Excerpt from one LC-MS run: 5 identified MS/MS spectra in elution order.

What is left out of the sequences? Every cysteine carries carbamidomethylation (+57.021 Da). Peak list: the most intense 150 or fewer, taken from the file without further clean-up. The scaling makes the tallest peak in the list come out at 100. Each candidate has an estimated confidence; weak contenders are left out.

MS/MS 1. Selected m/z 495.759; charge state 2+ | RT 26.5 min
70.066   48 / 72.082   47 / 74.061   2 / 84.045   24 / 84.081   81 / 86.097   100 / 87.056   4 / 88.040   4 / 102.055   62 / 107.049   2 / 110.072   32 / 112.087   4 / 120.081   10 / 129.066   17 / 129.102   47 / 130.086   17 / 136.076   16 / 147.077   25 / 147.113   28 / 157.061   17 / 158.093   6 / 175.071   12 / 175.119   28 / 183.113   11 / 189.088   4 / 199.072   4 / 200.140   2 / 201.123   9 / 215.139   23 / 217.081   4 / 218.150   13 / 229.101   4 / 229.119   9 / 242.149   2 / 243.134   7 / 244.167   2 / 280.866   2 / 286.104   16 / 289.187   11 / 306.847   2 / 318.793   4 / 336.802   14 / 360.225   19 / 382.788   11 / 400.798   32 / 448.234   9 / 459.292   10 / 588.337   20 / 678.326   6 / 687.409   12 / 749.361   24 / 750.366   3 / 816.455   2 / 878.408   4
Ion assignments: 84.081 = imm K-17, 102.055 = imm E, 72.082 = imm V, 129.102 = y1-18, 147.113 = y1, 147.077 = a2, 84.045 = imm E-18, 588.337 = y6, 360.225 = y4, 130.086 = y1-17, 157.061 = b2-18, 286.104 = b3-18, 218.150 = y2, 687.409 = y7, 175.071 = b2, 289.187 = y3, 459.292 = y5, 201.123 = y2-17, 816.455 = y8, 242.149 = VAA internal, 200.140 = y2-18
Candidate: SSEVEVAAAK
Probability correct: 99%
Runners-up: none in contention
Calculated mass: 989.5029 Da
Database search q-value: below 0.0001
Residues the ladder does not order: none

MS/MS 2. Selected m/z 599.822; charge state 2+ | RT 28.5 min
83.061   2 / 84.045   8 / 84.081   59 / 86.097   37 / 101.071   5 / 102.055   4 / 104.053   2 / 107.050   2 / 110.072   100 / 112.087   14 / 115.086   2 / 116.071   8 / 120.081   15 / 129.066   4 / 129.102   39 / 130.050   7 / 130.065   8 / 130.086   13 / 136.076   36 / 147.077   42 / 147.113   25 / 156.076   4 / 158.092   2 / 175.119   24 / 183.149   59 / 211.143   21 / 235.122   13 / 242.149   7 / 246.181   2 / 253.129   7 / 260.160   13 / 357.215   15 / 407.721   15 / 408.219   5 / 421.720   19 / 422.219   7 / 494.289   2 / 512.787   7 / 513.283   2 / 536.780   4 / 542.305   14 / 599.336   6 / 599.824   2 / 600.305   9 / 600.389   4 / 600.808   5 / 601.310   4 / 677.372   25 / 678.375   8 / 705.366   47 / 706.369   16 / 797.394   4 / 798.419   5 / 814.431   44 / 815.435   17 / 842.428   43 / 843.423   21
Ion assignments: 110.072 = imm H, 183.149 = PI-28 internal, 705.366 = b6, 814.431 = a7, 842.428 = b7, 147.077 = y1, 86.097 = imm L/I, 136.076 = imm Y, 677.372 = a6, 211.143 = PI internal, 421.720 = b7^2, 815.435 = a7 M+1, 706.369 = b6 M+1, 357.215 = y3, 542.305 = b5, 112.087 = imm R-17, 260.160 = y2, 235.122 = HP internal, 84.045 = imm Q-17, 678.375 = a6 M+1, 422.219 = b7^2 M+1, 242.149 = y2-18, 130.050 = y1-17, 101.071 = imm Q, 129.066 = y1-18, 599.824 = precursor^2
Candidate: RVSAQYHPIQ
Probability correct: 98%
Runners-up: none in contention
Calculated mass: 1197.6255 Da
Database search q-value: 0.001
Residues the ladder does not order: R1-Q5

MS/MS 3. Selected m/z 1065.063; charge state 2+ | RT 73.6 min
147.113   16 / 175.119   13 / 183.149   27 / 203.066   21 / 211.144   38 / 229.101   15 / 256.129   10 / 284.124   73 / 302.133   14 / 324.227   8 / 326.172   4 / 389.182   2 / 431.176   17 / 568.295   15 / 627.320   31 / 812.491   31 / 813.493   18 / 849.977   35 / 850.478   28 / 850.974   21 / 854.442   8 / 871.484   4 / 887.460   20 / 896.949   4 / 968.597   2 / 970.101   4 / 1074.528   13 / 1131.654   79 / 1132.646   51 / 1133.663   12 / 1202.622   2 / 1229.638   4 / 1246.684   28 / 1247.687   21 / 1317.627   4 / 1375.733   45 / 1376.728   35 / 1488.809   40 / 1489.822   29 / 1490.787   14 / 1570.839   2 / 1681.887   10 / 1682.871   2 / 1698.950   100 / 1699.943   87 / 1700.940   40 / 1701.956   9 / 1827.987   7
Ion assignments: 1698.950 = y15, 1699.943 = y15 M+1, 1131.654 = y10, 284.124 = b3-18, 1375.733 = y12, 1488.809 = y13, 1700.940 = y15 M+2, 211.144 = PL internal, 1376.728 = y12 M+1, 849.977 = y15^2, 812.491 = y8, 1489.822 = y13 M+1, 850.478 = y15^2 M+1, 1246.684 = y11, 183.149 = PL-28 internal, 203.066 = b2, 850.974 = y15^2 M+2, 1247.687 = y11 M+1, 813.493 = y8 M+1, 431.176 = b4, 147.113 = y1, 568.295 = PLLED internal, 302.133 = b3, 1701.956 = y15 M+3, 324.227 = PLL internal, 1827.987 = y16, 1317.627 = b11, 326.172 = VEP internal, 1229.638 = y11-17, 968.597 = y9
Candidate: DSVEPLLEDYRPPGITSLK
Probability correct: 99%
Runners-up: none in contention
Calculated mass: 2128.1052 Da
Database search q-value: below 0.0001
Residues the ladder does not order: D1-S2, P5-L6, P12-L18

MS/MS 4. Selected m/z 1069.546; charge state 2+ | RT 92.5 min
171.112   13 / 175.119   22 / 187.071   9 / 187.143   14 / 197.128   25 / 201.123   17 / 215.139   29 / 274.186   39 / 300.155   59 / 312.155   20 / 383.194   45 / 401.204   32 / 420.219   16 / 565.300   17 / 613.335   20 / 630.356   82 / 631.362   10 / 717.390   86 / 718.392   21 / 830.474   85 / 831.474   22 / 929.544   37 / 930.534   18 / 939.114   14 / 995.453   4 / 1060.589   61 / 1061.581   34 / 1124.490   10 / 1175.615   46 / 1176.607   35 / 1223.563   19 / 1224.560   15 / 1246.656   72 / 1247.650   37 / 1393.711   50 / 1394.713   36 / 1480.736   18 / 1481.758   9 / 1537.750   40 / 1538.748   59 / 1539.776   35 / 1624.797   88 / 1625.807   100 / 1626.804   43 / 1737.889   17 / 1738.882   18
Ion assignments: 1625.807 = y16 M+1, 1624.797 = y16, 717.390 = y7, 830.474 = y8, 630.356 = y6, 1246.656 = y12, 1060.589 = y10, 300.155 = b3, 1538.748 = y15 M+1, 1393.711 = y13, 1175.615 = y11, 383.194 = b4-18, 1626.804 = y16 M+2, 1537.750 = y15, 1247.650 = y12 M+1, 929.544 = y9, 1394.713 = y13 M+1, 401.204 = b4, 215.139 = LT internal, 197.128 = LT-18 internal, 831.474 = y8 M+1, 175.119 = y1, 718.392 = y7 M+1, 613.335 = y6-17, 1738.882 = y17 M+1, 1480.736 = y14, 201.123 = LS internal, 1737.889 = y17, 420.219 = y4, 187.143 = LT-28 internal, 631.362 = y6 M+1, 187.071 = b2
Candidate: ADLTLSGSFADMVLSPIASSR
Probability correct: 99%
Runners-up: none in contention
Calculated mass: 2137.0725 Da
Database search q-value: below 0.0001
Residues the ladder does not order: A1-D2, P16-I17, A18-S20

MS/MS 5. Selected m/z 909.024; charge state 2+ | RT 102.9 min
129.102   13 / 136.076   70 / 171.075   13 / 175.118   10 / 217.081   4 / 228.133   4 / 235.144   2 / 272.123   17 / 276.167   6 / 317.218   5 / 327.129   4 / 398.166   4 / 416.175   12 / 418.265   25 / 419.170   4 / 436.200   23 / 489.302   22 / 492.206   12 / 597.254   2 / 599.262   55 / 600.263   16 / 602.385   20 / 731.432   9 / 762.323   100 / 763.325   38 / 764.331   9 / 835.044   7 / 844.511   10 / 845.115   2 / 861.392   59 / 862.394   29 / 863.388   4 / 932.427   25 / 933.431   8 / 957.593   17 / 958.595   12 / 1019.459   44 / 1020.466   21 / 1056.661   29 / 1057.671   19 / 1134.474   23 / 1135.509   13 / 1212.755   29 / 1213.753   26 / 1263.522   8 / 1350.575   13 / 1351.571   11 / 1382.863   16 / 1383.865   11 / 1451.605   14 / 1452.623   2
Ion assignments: 136.076 = imm Y, 1212.755 = y12, 1056.661 = y10, 1213.753 = y12 M+1, 418.265 = y4, 489.302 = y5, 602.385 = y6, 1057.671 = y10 M+1, 272.123 = b3, 957.593 = y9, 1382.863 = y14, 129.102 = y1-18, 492.206 = b5, 958.595 = y9 M+1, 1383.865 = y14 M+1, 844.511 = y8, 731.432 = y7, 317.218 = y3, 228.133 = GLG internal
Candidate: GDVYGLGVVLLELATGLK
Probability correct: 99%
Runners-up: none in contention
Calculated mass: 1816.0346 Da
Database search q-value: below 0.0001
Residues the ladder does not order: G1-V3, G7-V8, G16-K18

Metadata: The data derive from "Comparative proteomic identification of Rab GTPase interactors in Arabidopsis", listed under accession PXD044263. The sample material stems from Arabidopsis thaliana. Conditions of this sample: strain: Col-0; material: roots; treatment: naphthyl acetic acid; dose: 5 µM; time: 3 days after treatment (17 days growth); medium: 0.3x Murashige and Skoog, 1% sucrose, liquid; extract: anti-GFP co-immunoprecipitation of crosslinked microsomes. Digestion was done with trypsin. Instrument: Q Exactive.